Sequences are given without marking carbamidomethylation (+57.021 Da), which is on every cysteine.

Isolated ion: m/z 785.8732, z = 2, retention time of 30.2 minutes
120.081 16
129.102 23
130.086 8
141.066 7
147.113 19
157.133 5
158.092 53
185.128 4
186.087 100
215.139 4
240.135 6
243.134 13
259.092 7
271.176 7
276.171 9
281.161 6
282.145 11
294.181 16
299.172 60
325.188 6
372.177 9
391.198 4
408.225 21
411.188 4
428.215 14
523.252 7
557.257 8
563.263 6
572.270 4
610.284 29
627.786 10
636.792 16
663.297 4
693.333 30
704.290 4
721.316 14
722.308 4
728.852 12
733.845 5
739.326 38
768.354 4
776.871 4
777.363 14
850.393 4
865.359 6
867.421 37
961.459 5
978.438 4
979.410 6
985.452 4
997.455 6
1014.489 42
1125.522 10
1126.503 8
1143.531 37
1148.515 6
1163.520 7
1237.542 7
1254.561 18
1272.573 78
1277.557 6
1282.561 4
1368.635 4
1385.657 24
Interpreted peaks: 120.081 = imm. F | 129.102 = y(1)-H2O | 130.086 = y(1)-NH3 | 147.113 = y(1) | 157.133 = internal AI-CO | 158.092 = a(2) | 185.128 = internal AI | 186.087 = b(2) | 215.139 = internal IE-CO | 243.134 = internal IE | 259.092 = internal EE | 271.176 = a(3) | 276.171 = y(2)-H2O | 281.161 = b(3)-H2O | 282.145 = b(3)-NH3 | 294.181 = y(2) | 299.172 = b(3) | 372.177 = internal IEE | 391.198 = y(3)-NH3 | 408.225 = y(3) | 411.188 = b(4)-NH3 | 428.215 = b(4) | 523.252 = y(4) | 557.257 = b(5) | 563.263 = y(9)-H2O++ | 572.270 = y(9)++ | 610.284 = y(5) | 627.786 = y(10)-H2O++ | 636.792 = y(10)++ | 693.333 = y(11)++ | 721.316 = y(6)-H2O | 728.852 = y(12)++ | 739.326 = y(6) | 776.871 = p-H2O++ | 777.363 = p-NH3++ | 850.393 = y(7)-NH3 | 867.421 = y(7) | 961.459 = b(8) | 997.455 = y(8)-NH3 | 1014.489 = y(8) | 1125.522 = y(9)-H2O | 1126.503 = y(9)-NH3 | 1143.531 = y(9) | 1163.520 = b(10) | 1254.561 = y(10)-H2O | 1272.573 = y(10) | 1277.557 = b(11) | 1368.635 = y(11)-NH3 | 1385.657 = y(11)
Match: NAIEEFKESDNFK, probability 99%
Modified residues: none | Molecular formula: C69H103N17O25 | Theoretical neutral mass: 1569.7311 Da | Precursor error: +0.5 ppm | Cleavages seen: 12 of 12 | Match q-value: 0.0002 | Protein's organism: Prevotella intermedia | Neutral mass: 1569.732 Da

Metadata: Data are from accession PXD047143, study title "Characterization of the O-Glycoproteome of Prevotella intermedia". The sample material stems from Prevotella intermedia ATCC 25611 = DSM 20706. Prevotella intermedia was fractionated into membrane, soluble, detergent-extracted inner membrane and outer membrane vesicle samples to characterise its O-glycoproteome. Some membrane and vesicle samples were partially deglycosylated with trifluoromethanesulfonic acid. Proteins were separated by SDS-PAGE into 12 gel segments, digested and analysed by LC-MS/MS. Experimental condition: strain: ATCC 25611. Cleaved with trypsin. Fragment spectra were generated by HCD and measured on Orbitrap Fusion Lumos.